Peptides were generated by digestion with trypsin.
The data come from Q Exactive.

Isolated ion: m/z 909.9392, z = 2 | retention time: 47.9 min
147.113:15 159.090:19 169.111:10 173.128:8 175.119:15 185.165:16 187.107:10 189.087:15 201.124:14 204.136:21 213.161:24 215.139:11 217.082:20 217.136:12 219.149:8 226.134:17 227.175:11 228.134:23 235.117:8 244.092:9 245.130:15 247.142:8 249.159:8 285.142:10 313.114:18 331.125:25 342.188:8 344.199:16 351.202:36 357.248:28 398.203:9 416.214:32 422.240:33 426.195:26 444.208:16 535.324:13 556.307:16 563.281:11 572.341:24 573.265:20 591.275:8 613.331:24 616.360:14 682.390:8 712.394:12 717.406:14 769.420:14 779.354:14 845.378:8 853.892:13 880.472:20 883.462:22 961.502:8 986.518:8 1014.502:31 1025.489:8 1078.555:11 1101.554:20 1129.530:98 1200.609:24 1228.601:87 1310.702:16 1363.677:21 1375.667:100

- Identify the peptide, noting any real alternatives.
  1. SEGGLFVDMNSFLAFGK (99%)

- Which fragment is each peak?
  m/z 147.113: y1
m/z 187.107: y2-NH3
m/z 189.087: a2
m/z 204.136: y2
m/z 217.082: b2
m/z 219.149: internal FV-CO
m/z 228.134: internal GGL
m/z 244.092: internal EGG
m/z 247.142: internal FV
m/z 313.114: b4-H2O
m/z 331.125: b4
m/z 351.202: y3
m/z 416.214: a5
m/z 422.240: y4
m/z 426.195: b5-H2O
m/z 444.208: b5
m/z 535.324: y5
m/z 563.281: a6
m/z 573.265: b6-H2O
m/z 591.275: b6
m/z 682.390: y6
m/z 769.420: y7
m/z 883.462: y8
m/z 1014.502: y9
m/z 1129.530: y10
m/z 1228.601: y11
m/z 1375.667: y12

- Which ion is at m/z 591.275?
  Peak at m/z 591.275, assigned b6: the first 6 residues (SEGGLF), charge 1+.

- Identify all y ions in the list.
  y1, y2, y3, y4, y5, y6, y7, y8, y9, y10, y11 and y12.

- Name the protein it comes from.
  Ubiquitin carboxyl-terminal hydrolase 14 (UBP14, Q8L6Y1), residues 34 to 50 (shared; other genes: 3).